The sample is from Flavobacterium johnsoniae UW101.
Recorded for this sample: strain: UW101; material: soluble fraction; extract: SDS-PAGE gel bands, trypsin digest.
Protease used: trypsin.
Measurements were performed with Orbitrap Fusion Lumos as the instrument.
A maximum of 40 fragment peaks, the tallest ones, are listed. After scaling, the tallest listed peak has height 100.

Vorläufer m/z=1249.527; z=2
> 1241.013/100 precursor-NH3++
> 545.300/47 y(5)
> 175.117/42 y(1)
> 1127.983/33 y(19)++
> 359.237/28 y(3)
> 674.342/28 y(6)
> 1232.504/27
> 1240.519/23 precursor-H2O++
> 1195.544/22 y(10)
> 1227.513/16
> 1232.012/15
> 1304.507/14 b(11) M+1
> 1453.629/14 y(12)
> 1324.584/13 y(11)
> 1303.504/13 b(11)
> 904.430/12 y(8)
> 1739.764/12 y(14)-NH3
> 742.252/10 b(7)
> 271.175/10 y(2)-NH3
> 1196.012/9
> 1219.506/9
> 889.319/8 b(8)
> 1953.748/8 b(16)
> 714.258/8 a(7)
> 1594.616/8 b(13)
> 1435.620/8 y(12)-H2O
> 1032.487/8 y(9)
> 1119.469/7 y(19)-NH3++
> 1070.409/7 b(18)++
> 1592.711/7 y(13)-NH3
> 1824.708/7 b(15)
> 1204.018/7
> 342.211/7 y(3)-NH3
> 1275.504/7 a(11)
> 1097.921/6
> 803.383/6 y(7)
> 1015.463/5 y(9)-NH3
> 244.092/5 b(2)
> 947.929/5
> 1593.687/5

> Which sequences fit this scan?
NESC(+57.02)GGHFREEYQTEEGEALR 99%

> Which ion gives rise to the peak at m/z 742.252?
The peak at m/z 742.252 is b(7): the first 7 residues (NESCGGH), charge 1+.